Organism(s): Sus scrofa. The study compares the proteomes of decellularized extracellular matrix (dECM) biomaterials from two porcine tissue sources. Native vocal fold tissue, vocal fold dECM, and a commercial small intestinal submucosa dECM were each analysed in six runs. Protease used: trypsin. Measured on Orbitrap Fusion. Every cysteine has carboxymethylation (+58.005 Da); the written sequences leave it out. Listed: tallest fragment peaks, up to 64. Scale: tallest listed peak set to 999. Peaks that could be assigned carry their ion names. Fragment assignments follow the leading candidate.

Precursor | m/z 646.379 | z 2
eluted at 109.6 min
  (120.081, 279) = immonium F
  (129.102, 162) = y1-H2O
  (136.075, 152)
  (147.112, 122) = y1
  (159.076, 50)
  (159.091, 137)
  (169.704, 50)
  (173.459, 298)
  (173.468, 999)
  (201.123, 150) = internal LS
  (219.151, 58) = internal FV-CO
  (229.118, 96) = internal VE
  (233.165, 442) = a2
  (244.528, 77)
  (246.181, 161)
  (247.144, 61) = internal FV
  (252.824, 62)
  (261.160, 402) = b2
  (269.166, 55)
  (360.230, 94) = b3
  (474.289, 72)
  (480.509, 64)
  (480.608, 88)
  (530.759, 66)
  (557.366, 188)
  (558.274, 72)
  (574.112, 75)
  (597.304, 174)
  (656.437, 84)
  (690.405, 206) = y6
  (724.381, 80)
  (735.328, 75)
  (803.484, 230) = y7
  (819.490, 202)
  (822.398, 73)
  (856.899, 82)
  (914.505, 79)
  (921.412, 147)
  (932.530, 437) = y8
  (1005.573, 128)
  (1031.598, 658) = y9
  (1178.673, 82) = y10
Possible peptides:
1) IFVELSTLLEK: 0.99
Modifications: none
Elemental formula: C61H102N12O18
Share of listed intensity explained: 48%
Cleavages seen: 6 of 10
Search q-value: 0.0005
Order not shown by the fragments: S6-E10